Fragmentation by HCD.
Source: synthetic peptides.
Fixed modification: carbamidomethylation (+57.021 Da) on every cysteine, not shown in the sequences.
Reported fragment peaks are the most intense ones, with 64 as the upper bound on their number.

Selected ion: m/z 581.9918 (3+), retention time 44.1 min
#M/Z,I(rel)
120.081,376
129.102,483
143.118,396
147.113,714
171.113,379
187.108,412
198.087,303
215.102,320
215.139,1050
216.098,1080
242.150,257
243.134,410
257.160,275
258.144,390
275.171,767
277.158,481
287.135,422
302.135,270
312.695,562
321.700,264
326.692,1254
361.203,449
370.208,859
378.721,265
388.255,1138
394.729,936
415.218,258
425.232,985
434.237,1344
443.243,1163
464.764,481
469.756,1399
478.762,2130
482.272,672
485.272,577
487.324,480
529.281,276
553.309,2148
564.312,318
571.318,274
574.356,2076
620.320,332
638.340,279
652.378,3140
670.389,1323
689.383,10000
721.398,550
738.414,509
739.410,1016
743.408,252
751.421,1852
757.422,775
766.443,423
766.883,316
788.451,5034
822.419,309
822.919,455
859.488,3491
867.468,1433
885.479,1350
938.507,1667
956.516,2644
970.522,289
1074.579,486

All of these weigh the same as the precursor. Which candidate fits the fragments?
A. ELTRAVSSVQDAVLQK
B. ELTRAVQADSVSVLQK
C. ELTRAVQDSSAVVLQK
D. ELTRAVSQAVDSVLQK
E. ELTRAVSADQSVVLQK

ELTRAVSQAVDSVLQK (D). b and y ion matches: 10 for A, 10 for B, 9 for C, 19 for D and 10 for E.

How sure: 99%
Fragment ions:
129.102  y1-H2O
143.118  AV-CO internal
147.113  y1
171.113  AV internal
187.108  VS internal
198.087  SQ-H2O internal
215.102  VD internal
215.139  a2
216.098  SQ internal
242.150  LQ internal
243.134  b2
257.160  y2-H2O
258.144  y2-NH3
275.171  y2
277.158  b5-H2O++
287.135  SQA internal
302.135  VDS internal
326.692  b6-H2O++
370.208  b7-H2O++
388.255  y3
394.729  y7++
415.218  DSVL internal
434.237  b8-H2O++
443.243  b8++
469.756  b9-H2O++
478.762  b9++
482.272  b4-H2O
485.272  y9-H2O++
487.324  y4
529.281  y10-NH3++
553.309  b5-H2O
571.318  b5
574.356  y5
620.320  b12-H2O++
652.378  b6-H2O
670.389  b6
689.383  y6
739.410  b7-H2O
751.421  y14++
757.422  b7
788.451  y7
859.488  y8
867.468  b8-H2O
885.479  b8
938.507  b9-H2O
956.516  b9
970.522  y9-NH3
1074.579  y10